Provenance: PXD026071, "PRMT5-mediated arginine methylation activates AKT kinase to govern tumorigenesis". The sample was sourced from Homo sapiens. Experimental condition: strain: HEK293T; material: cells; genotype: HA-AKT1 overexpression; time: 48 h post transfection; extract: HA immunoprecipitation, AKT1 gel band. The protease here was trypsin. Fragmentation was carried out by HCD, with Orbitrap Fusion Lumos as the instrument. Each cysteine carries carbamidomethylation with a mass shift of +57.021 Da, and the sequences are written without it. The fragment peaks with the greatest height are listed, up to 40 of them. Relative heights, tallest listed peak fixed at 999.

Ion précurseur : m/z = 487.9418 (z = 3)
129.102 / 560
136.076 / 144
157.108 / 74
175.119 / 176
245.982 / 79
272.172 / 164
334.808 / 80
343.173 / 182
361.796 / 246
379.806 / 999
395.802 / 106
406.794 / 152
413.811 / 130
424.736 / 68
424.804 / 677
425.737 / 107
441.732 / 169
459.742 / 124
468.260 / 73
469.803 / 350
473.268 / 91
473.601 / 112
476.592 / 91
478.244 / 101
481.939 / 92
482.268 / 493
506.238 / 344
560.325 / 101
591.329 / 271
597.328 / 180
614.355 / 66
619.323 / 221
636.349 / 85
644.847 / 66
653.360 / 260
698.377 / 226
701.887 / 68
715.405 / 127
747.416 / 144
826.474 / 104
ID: RGEYIKTWRPR
Confidence: 99%
Alternative assignments: none found
Elemental formula: C66H104N22O16 | Theoretical neutral mass: 1460.8001 Da | Bonds covered: 8 of 10 | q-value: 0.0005 | Observed mass: 1460.804 Da | Order not shown by the fragments: G2-E3, W8-R9
Fragment assignments: 136.076 = imm. Y | 157.108 = y1-H2O | 175.119 = y1 | 272.172 = y2 | 343.173 = b3 | 424.736 = b7++ | 478.244 = a4 | 481.939 = precursor-H2O+++ | 482.268 = precursor-NH3+++ | 506.238 = b4 | 560.325 = y8++ | 591.329 = a5 | 597.328 = y4-NH3 | 614.355 = y4 | 619.323 = b5 | 644.847 = y10-NH3++ | 653.360 = y10++ | 698.377 = y5-NH3 | 715.405 = y5 | 747.416 = b6 | 826.474 = y6-NH3